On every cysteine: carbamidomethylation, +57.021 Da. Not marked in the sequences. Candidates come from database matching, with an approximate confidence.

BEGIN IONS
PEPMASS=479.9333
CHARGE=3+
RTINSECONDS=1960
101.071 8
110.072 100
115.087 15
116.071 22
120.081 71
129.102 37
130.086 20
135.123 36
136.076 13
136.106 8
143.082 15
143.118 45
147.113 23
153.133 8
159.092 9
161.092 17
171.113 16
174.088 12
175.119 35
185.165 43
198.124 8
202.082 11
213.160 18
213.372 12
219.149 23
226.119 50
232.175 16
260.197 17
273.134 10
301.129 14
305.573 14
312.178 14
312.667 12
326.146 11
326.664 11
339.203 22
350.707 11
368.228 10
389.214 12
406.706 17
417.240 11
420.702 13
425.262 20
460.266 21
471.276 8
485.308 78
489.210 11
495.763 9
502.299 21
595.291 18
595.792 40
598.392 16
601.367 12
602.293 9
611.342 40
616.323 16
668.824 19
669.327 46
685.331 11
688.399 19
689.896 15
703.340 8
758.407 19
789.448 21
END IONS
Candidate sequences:
  STHYLTHLPQIK, confident, 99%
PTMs: none
Chemical formula: C66H104N18O18
Calculated monoisotopic mass: 1436.7776 Da
Mass error: +0.3 ppm
Cleavages seen: 9 of 11
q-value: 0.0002
Assignments: 101.071 [immonium Q], 110.072 [immonium H], 129.102 [y(1)-H2O], 130.086 [y(1)-NH3], 136.076 [immonium Y], 147.113 [y(1)], 161.092 [a(2)], 260.197 [y(2)], 326.146 [b(3)], 339.203 [int LPQ], 368.228 [y(6)^2], 417.240 [y(10)^3], 420.702 [b(7)^2], 485.308 [y(4)], 489.210 [b(4)], 598.392 [y(5)], 602.293 [b(5)], 685.331 [b(6)-H2O], 703.340 [b(6)]

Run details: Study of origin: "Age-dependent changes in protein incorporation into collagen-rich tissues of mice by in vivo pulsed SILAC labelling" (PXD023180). Sample from Mus musculus. The sample: treatment: pulsed SILAC heavy lysine diet. The peptides come from proteins digested with trypsin. Fragmented by HCD.